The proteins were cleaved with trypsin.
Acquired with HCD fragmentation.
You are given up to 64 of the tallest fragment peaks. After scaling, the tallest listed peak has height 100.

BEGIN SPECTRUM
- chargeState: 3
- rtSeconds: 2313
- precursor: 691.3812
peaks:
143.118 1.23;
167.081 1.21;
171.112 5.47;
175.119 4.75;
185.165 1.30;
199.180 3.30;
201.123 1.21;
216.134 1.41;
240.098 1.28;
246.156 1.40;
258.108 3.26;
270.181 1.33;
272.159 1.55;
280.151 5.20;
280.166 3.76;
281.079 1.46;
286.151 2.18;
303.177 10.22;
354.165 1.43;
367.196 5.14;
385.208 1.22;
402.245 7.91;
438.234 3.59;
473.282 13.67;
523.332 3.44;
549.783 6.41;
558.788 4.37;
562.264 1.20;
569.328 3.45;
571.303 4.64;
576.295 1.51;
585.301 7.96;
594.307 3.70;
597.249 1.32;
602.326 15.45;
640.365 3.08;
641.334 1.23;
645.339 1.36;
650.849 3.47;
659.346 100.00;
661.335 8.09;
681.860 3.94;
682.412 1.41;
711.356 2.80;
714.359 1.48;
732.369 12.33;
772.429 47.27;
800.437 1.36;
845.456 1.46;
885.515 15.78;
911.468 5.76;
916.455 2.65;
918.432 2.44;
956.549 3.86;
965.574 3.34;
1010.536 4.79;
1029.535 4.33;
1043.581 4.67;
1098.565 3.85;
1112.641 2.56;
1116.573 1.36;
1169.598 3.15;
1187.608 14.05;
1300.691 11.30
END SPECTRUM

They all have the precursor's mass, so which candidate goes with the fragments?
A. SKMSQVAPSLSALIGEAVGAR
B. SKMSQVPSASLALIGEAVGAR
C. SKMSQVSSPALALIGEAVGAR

Best fit: A
Matching the b and y ions to the spectrum gives 23 for A, 21 for B and 20 for C.

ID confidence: 99%
Annotated peaks: 175.12 y1, 246.16 y2, 303.18 y3, 402.25 y4, 473.28 y5, 602.33 y6, 659.35 y7, 772.43 y8, 885.52 y9, 956.55 y10, 1043.58 y11, 216.13 b2, 562.26 b5, 661.34 b6, 732.37 b7, 916.46 b9, 1029.54 b10, 1116.57 b11, 558.79 b11 2+, 1187.61 b12, 594.31 b12 2+, 1300.69 b13, 650.85 b13 2+, 286.15 y3-NH3, 585.30 y6-NH3, 641.33 y7-H2O, 714.36 b7-H2O, 1098.57 b11-H2O, 549.78 b11-H2O 2+, 1169.60 b12-H2O, 143.12 int. VA-CO, 171.11 int. VA, 201.12 int. SL, 240.10 int. GEA-H2O, 258.11 int. GEA, 272.16 int. LSA, 385.21 int. PSLS, 569.33 int. PSLSAL